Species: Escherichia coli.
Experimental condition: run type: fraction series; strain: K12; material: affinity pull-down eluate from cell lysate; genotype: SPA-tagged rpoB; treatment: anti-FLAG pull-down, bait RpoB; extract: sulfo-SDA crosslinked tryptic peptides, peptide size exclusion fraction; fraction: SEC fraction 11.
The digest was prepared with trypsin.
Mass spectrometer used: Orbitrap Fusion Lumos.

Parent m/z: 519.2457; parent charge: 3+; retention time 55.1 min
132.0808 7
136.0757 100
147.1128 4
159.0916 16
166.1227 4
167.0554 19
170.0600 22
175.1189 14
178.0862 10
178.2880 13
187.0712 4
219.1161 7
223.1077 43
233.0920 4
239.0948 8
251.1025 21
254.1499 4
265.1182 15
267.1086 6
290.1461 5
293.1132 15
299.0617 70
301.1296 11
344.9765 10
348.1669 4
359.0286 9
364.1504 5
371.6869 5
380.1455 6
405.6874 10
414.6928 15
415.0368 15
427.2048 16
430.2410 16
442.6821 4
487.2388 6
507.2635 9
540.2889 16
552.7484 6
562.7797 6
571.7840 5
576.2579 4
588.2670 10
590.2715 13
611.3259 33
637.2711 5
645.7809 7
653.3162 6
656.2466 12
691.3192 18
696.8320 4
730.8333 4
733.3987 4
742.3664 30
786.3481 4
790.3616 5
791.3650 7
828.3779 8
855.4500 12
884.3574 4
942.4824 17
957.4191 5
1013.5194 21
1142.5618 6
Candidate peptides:
1. YSYEASLMALHDR	0.99
Mods: none; Molecular formula: C68H102N18O22S; Precursor mass error: +1.0 ppm; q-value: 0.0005; Residues the ladder does not order: none
Peak labels:
- 136.0757: immonium Y
- 223.1077: a2
- 611.3259: y5
- 742.3664: y6
- 1013.5194: y9
- 251.1025: b2
- 942.4824: y8
- 427.2048: y3
- 540.2889: y4
- 265.1182: int YE-CO
- 293.1132: int YE
- 175.1189: y1
- 855.4500: y7
- 507.2635: y9^2+
- 1142.5618: y10
- 653.3162: y11^2+
- 562.7797: y10-H2O^2+
- 380.1455: int SYE
- 290.1461: y2
- 364.1504: int YEA
- 371.6869: y6^2+
- 571.7840: y10^2+
- 696.8320: y12^2+
- 233.0920: b2-H2O